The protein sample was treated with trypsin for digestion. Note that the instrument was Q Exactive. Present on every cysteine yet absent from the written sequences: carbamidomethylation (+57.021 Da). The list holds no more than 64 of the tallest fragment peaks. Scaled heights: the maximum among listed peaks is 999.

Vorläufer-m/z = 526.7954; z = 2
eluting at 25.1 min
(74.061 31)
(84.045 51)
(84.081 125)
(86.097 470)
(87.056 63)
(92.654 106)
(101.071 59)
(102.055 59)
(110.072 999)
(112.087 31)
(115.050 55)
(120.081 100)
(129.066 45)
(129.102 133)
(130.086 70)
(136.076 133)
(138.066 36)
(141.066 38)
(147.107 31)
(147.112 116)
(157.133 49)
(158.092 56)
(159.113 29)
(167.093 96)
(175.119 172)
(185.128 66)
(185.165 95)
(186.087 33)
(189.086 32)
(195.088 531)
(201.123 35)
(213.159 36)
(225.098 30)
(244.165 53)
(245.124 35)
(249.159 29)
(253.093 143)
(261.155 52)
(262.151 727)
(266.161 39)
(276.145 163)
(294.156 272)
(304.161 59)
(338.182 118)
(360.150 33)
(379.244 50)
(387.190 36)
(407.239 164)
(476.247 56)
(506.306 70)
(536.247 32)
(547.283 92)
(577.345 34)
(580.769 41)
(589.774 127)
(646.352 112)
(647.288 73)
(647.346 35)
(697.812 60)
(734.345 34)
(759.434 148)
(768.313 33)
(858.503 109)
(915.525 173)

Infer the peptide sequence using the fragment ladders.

With m/z 526.7954 and charge 2+, the precursor has a neutral mass of 1051.576 Da.

In the y series, reading runs from the C-terminus and begins at water plus a proton (19.018):
y1 175.119: +156.101 = R
y2 262.151: +87.032 = S
y4 476.247: +214.096 = perhaps D + V (order unknown)
y5 547.283: +71.036 = A
y6 646.352: +99.069 = V
y7 759.434: +113.082 = L/I
y8 858.503: +99.069 = V
y9 915.525: +57.022 = G
Whole peptide (MH+) minus the last y ion: 137.06 = H

With a proton (1.007) as the starting point, the b ladder from the N-terminus reads:
b2 195.088: +194.081 = perhaps G + H (order unknown)
b3 294.156: +99.068 = V
b4 407.239: +113.083 = L/I
b5 506.306: +99.067 = V
b6 577.345: +71.039 = A

Together the steps give HGVLVA[214.096]SR, with each open stretch written as its mass. Each L may be isoleucine.

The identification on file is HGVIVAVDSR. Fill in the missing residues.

VD accounts for the 214.096 gap (calc. 214.095).
Its calculated mass is 1051.577 Da, and the precursor gives 1051.576.

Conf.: secure, 99%
Labelled peaks: 175.119: y1; 262.151: y2; 476.247: y4; 547.283: y5; 646.352: y6; 759.434: y7; 858.503: y8; 915.525: y9; 195.088: b2; 294.156: b3; 407.239: b4; 506.306: b5; 577.345: b6; 158.092: y1-NH3; 245.124: y2-NH3; 360.150: y3-NH3; 276.145: b3-H2O; 167.093: a2; 266.161: a3; 379.244: a4; 185.165: int VI-CO; 213.159: int VI; 86.097: imm(L/I); 110.072: imm(H); 112.087: imm(R-NH3)